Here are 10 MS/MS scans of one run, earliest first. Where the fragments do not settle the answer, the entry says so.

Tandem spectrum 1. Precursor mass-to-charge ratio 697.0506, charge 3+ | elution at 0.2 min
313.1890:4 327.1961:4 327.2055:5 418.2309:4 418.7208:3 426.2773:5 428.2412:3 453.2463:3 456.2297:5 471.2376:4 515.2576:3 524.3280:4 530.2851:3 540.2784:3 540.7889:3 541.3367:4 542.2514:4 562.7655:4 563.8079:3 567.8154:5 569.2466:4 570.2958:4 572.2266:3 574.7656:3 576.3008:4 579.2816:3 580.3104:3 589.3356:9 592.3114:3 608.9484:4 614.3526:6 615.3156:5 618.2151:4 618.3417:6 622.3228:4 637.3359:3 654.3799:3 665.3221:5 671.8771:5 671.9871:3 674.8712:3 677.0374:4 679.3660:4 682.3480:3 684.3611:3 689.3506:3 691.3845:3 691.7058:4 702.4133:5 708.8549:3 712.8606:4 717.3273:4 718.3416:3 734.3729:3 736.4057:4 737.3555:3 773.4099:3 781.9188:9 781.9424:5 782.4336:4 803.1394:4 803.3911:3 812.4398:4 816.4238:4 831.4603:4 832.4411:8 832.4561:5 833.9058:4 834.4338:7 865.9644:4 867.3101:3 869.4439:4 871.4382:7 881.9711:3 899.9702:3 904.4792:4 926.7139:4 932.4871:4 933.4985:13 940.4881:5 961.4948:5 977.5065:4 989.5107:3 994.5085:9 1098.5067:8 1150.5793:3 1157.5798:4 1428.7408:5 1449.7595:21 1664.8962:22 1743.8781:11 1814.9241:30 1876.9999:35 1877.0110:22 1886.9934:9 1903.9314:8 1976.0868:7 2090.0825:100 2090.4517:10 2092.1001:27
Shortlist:
1) IVNVTLTVDEQLKFAEAAK (prob. 90%)
Molecular formula: C94H157N23O30
Precursor mass error: -8.0 ppm
Cleavages seen: 9 of 18
Protein: Malate dehydrogenase (D1631_07460, A0A3M7LBH1)
Location: 279-297
Order taken from the database: V8-D9, E10-A15, E16-K19
Peak identities:
mz,ion
418.2309,y4
567.8154,y10²⁺
674.8712,y12²⁺
1449.7595,y13
781.9188,y14²⁺
832.4561,y15²⁺
881.9711,y16²⁺
1876.9999,y17
1976.0868,y18
327.2055,b3
426.2773,b4
773.4099,y14-NH3²⁺
691.3845,prec-NH3³⁺

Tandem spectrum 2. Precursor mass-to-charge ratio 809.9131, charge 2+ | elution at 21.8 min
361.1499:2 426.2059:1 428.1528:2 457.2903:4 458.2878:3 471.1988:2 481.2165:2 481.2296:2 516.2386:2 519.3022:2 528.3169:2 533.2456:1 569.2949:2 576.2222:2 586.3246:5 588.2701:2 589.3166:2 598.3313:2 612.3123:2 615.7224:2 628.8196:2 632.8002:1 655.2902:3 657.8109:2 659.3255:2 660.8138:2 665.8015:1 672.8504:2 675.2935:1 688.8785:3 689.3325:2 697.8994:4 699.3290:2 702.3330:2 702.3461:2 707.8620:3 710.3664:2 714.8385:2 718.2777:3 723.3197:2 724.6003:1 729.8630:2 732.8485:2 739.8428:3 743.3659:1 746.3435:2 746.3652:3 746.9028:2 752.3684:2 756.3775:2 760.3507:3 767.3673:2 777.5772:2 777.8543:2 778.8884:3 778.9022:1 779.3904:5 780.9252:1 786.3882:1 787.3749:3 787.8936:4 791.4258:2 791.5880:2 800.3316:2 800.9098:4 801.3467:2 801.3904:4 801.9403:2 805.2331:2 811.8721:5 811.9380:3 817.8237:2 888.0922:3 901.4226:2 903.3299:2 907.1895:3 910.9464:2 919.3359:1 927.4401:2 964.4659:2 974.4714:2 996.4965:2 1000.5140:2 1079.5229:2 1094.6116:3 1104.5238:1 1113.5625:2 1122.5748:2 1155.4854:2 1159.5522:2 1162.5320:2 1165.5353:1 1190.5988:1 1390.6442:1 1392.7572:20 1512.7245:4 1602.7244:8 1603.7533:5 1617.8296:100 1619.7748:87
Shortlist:
1) [-17.0265]-QDPTTGHVTLEPGKR (prob. 60%)
2) none of these (prob. 40%)
Peak identities:
mz,ion
457.2903,y4
586.3246,y5
1392.7572,y13
1162.5320,b11
569.2949,y5-NH3
589.3166,y11-NH3²⁺
801.3467,b8-H2O
800.9098,prec-H2O²⁺
801.3904,prec-NH3²⁺

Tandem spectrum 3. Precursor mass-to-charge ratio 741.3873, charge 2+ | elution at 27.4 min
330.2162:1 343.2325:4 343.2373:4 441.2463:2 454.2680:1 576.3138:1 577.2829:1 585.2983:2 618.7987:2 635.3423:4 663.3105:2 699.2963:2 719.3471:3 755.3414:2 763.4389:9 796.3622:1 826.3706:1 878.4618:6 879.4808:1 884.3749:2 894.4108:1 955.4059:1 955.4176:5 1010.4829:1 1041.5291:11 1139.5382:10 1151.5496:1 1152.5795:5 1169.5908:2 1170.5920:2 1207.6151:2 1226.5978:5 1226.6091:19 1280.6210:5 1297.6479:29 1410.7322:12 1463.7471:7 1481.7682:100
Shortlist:
1) ALAGQYDKYEPVK (prob. 99%)
Molecular formula: C68H104N16O21
Precursor mass error: +2.6 ppm
Cleavages seen: 10 of 12
Order taken from the database: Y9-E10, V12-K13
Peak identities:
mz,ion
343.2325,y3
635.3423,y5
763.4389,y6
878.4618,y7
1041.5291,y8
1169.5908,y9
585.2983,y9²⁺
1226.6091,y10
1297.6479,y11
1410.7322,y12
441.2463,b5
719.3471,b7
1139.5382,b10
618.7987,b11²⁺
454.2680,y4-H2O
1280.6210,y11-NH3
1481.7682,prec

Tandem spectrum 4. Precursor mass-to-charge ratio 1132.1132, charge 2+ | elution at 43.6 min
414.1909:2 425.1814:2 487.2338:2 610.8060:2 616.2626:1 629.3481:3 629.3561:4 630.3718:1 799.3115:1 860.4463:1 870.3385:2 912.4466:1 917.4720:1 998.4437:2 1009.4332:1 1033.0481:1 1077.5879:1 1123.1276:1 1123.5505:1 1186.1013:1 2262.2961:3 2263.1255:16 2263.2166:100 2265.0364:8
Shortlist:
1) SAHEMGADAKPIIISIPTLNGK (prob. 60%)
2) none of these (prob. 40%)
Peak identities:
mz,ion
425.1814,b4
799.3115,b8
870.3385,b9
998.4437,b10
2263.2166,prec

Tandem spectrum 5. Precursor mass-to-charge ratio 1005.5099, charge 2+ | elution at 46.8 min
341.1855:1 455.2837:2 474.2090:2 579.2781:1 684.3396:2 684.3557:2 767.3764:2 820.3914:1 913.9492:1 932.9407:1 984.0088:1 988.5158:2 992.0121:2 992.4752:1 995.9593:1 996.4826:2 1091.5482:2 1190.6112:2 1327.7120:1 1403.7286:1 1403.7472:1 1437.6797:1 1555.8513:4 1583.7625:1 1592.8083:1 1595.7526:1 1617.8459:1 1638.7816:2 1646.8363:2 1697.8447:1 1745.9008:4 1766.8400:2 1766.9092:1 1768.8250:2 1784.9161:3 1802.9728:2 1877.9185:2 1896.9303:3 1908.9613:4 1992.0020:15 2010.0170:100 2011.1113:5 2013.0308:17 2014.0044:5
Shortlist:
1) YGSDAIGGVVVM[+15.9949]EPEVFPK (prob. 90%)
Molecular formula: C91H140N20O29S
Precursor mass error: +11.8 ppm
Cleavages seen: 5 of 18
Protein: TonB-dependent receptor (D1632_06170, A0A3M7L916)
Location: 209-227
Order taken from the database: Y1-I6, G7-V9, M12-F17, P18-K19
Peak identities:
mz,ion
992.4752,y8
1091.5482,y9
1190.6112,y10
1403.7286,y13
820.3914,b9
1766.8400,b17
996.4826,prec-H2O²⁺

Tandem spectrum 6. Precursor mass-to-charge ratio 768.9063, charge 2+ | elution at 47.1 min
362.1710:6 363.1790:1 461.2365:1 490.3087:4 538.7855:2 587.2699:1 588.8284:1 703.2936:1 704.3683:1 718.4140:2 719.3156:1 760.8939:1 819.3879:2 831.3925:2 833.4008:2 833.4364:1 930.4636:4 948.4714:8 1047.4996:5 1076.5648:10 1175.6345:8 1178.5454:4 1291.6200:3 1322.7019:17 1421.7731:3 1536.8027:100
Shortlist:
1) DVFVKDDIDMLVK (prob. 99%)
Molecular formula: C69H113N15O22S
Precursor mass error: +4.9 ppm
Cleavages seen: 10 of 12
Order taken from the database: I8-D9, V12-K13
Peak identities:
mz,ion
490.3087,y4
718.4140,y6
833.4364,y7
948.4714,y8
1076.5648,y9
538.7855,y9²⁺
1175.6345,y10
1322.7019,y11
1421.7731,y12
362.1710,b3
461.2365,b4
704.3683,b6
819.3879,b7
1047.4996,b9
1178.5454,b10
1291.6200,b11
930.4636,y8-H2O
1536.8027,prec

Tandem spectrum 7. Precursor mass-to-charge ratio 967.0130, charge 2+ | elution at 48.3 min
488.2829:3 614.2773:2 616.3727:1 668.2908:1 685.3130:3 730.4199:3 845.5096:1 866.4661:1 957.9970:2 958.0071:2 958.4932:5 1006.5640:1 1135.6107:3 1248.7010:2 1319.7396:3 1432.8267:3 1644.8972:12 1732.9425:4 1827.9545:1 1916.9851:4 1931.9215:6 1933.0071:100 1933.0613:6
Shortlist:
1) NSSPDLAIEYLNKAIER (prob. 99%)
Molecular formula: C84H137N23O29
Precursor mass error: +8.4 ppm
Cleavages seen: 10 of 16
Order taken from the database: N1-S2, P4-D5, Y10-L11, A14-R17
Peak identities:
mz,ion
488.2829,y4
616.3727,y5
730.4199,y6
1006.5640,y8
1135.6107,y9
1248.7010,y10
1319.7396,y11
1432.8267,y12
1644.8972,y14
866.4661,y15²⁺
614.2773,b6
685.3130,b7
668.2908,b7-NH3
957.9970,prec-H2O²⁺
958.4932,prec-NH3²⁺
1933.0071,prec

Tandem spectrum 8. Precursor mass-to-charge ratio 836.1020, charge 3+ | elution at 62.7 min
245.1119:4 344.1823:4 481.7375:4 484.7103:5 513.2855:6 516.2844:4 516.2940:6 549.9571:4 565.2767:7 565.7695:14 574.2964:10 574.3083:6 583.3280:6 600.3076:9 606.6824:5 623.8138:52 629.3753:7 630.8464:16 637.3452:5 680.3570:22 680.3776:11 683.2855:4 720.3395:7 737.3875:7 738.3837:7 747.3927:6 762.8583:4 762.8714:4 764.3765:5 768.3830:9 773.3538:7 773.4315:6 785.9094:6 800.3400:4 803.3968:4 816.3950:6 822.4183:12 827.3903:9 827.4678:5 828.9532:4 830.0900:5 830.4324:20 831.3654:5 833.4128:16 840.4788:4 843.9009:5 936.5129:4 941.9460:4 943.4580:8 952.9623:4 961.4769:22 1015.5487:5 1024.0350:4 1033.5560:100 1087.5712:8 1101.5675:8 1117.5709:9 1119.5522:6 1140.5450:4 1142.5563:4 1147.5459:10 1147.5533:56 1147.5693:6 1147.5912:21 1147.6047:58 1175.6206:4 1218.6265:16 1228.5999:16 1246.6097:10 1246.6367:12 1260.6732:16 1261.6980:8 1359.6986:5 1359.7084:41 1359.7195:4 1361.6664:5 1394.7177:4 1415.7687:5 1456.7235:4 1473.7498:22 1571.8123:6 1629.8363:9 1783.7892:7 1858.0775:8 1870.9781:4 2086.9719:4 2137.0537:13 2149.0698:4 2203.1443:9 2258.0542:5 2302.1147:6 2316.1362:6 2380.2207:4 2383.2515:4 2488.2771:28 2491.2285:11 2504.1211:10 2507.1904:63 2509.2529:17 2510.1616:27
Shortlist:
1) SAFDKNGIQWVINPLDEFALTK (prob. 90%)
Molecular formula: C116H176N28O34
Precursor mass error: -2.5 ppm
Cleavages seen: 8 of 21
Protein: Electron transfer flavoprotein subunit beta (D1631_11605, A0A3M7TG19)
Location: 24-45
Order taken from the database: S1-G7, L15-K22
Peak identities:
mz,ion
936.5129,y8
1033.5560,y9
1147.6047,y10
574.3083,y10²⁺
1260.6732,y11
630.8464,y11²⁺
680.3776,y12²⁺
773.4315,y13²⁺
720.3395,b7
833.4128,b8
961.4769,b9
1147.5533,b10
1246.6097,b11
623.8138,b11²⁺
1359.7084,b12
680.3570,b12²⁺
1473.7498,b13
737.3875,b13²⁺
785.9094,b14²⁺
1015.5487,y9-H2O
816.3950,b8-NH3
943.4580,b9-H2O
565.2767,b10-H2O²⁺
565.7695,b10-NH3²⁺
1228.5999,b11-H2O
1456.7235,b13-NH3
1218.6265,a11
830.0900,prec-H2O³⁺
830.4324,prec-NH3³⁺
513.2855,internal WVIN

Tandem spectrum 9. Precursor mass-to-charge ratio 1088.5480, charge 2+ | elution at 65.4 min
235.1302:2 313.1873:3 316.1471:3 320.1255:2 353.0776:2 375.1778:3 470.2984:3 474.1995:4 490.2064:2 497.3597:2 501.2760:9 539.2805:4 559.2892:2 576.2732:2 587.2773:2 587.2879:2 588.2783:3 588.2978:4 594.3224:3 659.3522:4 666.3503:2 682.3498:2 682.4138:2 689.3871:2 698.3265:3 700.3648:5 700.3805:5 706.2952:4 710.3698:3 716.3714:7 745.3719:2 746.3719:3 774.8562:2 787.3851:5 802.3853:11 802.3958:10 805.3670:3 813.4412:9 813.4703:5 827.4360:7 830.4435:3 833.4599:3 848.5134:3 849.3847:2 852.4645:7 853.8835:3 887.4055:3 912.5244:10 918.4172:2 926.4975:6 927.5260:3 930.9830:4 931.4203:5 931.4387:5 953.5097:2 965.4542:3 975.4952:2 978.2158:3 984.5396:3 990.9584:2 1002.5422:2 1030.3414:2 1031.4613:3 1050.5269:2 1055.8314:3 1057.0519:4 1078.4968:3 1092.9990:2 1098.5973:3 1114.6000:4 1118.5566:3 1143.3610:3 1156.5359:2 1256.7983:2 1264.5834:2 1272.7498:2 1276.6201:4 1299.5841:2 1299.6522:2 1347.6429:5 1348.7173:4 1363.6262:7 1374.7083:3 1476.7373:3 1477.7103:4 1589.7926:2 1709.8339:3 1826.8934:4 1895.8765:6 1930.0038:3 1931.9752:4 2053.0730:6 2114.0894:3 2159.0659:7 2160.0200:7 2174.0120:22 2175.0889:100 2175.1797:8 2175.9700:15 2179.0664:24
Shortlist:
1) MADGVLLLVDAFEGPM[+15.9949]PQTR (prob. 99%)
Molecular formula: C95H154N24O30S2
Precursor mass error: +5.1 ppm
Cleavages seen: 10 of 19
Protein: Large ribosomal subunit assembly factor BipA (typA, A0A3M7TIZ1)
Location: 90-109
Order taken from the database: M1-V5, D10-A11, P15-M16, P17-R20
Peak identities:
mz,ion
501.2760,y4
745.3719,y6
802.3853,y7
931.4387,y8
1078.4968,y9
1264.5834,y11
1363.6262,y12
1476.7373,y13
1589.7926,y14
474.1995,b5
587.2879,b6
700.3648,b7
813.4412,b8
912.5244,b9
1098.5973,b11
1374.7083,b13
682.3498,b7-H2O
559.2892,a6

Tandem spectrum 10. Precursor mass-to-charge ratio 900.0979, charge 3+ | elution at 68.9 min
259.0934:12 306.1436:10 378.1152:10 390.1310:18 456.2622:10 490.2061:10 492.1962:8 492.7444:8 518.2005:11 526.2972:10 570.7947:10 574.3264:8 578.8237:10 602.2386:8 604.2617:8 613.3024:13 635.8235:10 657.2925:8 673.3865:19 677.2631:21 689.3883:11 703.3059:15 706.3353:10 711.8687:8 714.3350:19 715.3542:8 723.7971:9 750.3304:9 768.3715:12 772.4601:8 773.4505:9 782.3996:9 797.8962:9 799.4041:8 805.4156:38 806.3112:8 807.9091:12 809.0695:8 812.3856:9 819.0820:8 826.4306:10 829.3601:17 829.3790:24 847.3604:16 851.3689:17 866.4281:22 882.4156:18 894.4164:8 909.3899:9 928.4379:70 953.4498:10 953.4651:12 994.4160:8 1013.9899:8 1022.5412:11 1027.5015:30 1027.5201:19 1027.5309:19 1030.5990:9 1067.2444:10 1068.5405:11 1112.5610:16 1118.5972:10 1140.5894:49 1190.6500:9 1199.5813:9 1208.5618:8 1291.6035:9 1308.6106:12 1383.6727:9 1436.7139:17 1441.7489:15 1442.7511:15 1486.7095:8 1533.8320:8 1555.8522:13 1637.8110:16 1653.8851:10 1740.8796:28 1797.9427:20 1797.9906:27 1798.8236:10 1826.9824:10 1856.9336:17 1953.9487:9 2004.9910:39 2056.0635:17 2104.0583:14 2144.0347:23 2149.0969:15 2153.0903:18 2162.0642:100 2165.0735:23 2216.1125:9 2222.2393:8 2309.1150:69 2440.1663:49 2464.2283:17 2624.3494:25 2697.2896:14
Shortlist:
1) EEMFGTFNMGIGMILVVDTEHAEK (prob. 90%)
Molecular formula: C118H184N28O38S3
Precursor mass error: +8.5 ppm
Cleavages seen: 11 of 23
Protein: Phosphoribosylformylglycinamidine cyclo-ligase (purM, A0A3M7LAH2)
Location: 282-305
Order taken from the database: G5-F7, N8-I11, G12-I14, E20-K24
Peak identities:
mz,ion
613.3024,y5
714.3350,y6
829.3601,y7
928.4379,y8
1027.5015,y9
1140.5894,y10
570.7947,y10²⁺
1441.7489,y13
1856.9336,y17
2162.0642,y20
2309.1150,y21
2440.1663,y22
259.0934,b2
390.1310,b3
797.8962,y15-NH3²⁺
2144.0347,y20-H2O
677.2631,b6-H2O
894.4164,prec-NH3³⁺
306.1436,internal FGT
1442.7511,y13+i

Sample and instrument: The sample was obtained from Chryseobacterium nematophagum. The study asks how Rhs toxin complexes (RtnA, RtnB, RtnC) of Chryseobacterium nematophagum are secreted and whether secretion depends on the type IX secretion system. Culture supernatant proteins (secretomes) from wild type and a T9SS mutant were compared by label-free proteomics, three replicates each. Sample details: material: culture supernatant (secreted proteins); time: overnight culture; extract: TCA precipitation. The protease here was trypsin. Instrument = timsTOF HT.